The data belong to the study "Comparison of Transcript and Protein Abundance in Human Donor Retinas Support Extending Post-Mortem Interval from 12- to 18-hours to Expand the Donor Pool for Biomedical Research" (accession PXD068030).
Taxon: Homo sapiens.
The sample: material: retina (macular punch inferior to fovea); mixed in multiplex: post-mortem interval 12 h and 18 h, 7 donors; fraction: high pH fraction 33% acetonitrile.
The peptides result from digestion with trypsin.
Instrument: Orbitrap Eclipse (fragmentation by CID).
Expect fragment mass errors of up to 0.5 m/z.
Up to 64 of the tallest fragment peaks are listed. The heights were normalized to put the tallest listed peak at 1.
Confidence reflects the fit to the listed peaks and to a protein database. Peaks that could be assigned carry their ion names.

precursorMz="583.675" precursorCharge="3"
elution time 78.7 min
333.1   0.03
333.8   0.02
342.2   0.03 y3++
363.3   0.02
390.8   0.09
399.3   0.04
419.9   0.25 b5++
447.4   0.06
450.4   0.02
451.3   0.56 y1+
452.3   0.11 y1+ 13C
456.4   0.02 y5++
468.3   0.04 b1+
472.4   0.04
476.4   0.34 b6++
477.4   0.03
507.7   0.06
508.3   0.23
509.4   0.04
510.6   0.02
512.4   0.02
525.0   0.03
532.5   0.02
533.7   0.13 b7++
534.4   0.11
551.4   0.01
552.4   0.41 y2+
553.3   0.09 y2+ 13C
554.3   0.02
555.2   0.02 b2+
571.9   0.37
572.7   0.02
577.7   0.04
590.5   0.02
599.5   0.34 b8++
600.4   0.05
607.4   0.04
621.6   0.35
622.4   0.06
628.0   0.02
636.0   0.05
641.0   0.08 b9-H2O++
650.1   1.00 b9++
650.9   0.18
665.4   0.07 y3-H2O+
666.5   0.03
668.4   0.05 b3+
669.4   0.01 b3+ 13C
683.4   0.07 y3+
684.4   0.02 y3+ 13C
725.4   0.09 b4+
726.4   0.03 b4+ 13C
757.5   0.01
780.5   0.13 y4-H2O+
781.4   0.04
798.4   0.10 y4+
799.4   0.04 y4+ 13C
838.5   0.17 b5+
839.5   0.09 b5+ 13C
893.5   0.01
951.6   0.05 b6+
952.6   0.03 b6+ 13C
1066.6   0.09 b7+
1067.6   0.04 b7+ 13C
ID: [+304.2071]-YSIGLLDMTK[+304.2071] (0.99)
Mods: a TMTpro tag on the N-terminus and a TMTpro tag on K10 | Chemical formula: C67[13C]14H135N13[15N]4O22S | Theoretical neutral mass: 1748.0039 Da | Intensity explained: 67% | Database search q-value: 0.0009 | Protein: Cone cGMP-specific 3',5'-cyclic phosphodiesterase subunit alpha' (PDE6C, P51160) | Position in protein: 277-286 | Organism: Homo sapiens | Measured neutral mass: 1748.003 Da